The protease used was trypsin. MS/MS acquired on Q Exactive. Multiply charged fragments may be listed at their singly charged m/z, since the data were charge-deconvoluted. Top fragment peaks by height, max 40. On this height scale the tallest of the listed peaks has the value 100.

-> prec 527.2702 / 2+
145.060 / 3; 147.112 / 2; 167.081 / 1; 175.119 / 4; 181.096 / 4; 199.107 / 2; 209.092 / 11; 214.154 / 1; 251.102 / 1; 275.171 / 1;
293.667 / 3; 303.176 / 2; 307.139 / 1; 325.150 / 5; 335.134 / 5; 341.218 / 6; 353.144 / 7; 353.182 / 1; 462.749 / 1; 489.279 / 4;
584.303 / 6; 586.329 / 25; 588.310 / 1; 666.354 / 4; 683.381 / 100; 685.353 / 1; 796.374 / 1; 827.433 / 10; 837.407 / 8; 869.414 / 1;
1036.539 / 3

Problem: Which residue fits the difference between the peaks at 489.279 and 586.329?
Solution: The gap equals 97.050 and corresponds to proline (P), which has a residue mass of 97.053.

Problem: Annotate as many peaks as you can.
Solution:
- y1, 175.119
- y2, 303.176
- y4, 489.279
- y5, 586.329
- y5++, 293.667
- y6, 683.381
- y8, 827.433
- y9++, 462.749
- y6-NH3, 666.354
- b2-H2O, 209.092
- b4-H2O, 353.144
- a2, 199.107
- internal GS, 145.060

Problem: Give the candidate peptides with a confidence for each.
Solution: EPGSPPSVQR - 99%